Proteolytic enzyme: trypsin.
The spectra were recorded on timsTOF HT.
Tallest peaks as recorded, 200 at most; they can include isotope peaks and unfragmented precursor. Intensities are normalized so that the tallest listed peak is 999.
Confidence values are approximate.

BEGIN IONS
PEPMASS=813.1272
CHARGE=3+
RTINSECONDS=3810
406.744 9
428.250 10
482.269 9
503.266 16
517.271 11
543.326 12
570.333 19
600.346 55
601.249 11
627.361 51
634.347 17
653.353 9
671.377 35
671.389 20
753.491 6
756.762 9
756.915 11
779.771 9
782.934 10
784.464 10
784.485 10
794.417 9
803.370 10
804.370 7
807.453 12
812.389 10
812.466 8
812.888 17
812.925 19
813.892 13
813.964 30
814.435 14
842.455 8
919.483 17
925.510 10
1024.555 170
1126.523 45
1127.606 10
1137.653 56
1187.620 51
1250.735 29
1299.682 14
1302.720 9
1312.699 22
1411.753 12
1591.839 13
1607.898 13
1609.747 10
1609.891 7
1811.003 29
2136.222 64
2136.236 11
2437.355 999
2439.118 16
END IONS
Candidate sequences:
1. TAEPVKGEIVLLYPDGKPVANAR - 90%
PTMs: none
Chemical formula: C110H181N29O33
Monoisotopic mass: 2436.3377 Da
Share of listed intensity explained: 71%
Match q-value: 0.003
Order not shown by the fragments: T1-E3, P4-I9, Y13-D15, G16-K17, P18-R23
Assignments: 406.744 is y8(2+); 428.250 is int. KGEI; 627.361 is y6; 794.417 is b8-H2O; 807.453 is precursor-NH3(3+); 925.510 is b9; 1024.555 is b10; 1137.653 is b11; 1187.620 is y11; 1250.735 is b12; 1811.003 is b17; 2136.222 is y20; 2437.355 is precursor